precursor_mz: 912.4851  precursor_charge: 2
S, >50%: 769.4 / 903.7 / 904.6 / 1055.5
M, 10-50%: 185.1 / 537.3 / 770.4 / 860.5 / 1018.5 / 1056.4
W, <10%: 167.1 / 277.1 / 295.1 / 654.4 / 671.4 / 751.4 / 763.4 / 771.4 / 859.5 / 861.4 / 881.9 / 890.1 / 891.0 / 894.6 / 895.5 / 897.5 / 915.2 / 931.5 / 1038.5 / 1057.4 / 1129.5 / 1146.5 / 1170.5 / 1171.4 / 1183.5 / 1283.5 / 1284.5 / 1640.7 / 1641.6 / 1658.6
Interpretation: no peptide assigned

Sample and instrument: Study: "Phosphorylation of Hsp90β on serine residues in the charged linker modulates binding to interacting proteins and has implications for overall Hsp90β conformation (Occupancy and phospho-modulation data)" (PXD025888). The origin of the sample is Homo sapiens. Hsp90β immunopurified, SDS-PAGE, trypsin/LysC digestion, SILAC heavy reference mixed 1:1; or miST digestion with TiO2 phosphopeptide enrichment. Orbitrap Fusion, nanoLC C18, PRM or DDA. Tandem mass spectra were obtained on Orbitrap Fusion. Fragment masses are of low resolution, good to about 0.5 m/z.